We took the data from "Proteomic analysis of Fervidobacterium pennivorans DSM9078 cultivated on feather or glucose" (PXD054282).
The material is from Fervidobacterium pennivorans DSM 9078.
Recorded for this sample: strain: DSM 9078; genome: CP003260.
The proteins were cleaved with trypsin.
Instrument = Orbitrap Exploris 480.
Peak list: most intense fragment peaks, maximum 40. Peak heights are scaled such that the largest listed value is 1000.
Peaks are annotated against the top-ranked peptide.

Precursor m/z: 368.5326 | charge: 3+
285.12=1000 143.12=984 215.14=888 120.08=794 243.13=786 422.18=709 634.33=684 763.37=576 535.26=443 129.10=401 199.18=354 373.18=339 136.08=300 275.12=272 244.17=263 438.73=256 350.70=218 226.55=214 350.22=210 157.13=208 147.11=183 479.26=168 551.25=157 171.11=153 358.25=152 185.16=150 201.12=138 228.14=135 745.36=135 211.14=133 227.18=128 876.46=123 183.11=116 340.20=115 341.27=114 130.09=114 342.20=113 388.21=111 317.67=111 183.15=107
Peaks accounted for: b3 228.14; y2 285.12; y5(2+) 317.67; internal-LEV 342.20; internal-VIH 350.22; y6-H2O(2+) 373.18; internal-IHH 388.21; y3 422.18; y7(2+) 438.73; internal-EVIH 479.26; y4 535.26; y5 634.33; y6-H2O 745.36; y6 763.37; y7 876.46
Hits:
#1 GGILEVIHHE (about even)
#2 GGILEVLHHE (about even)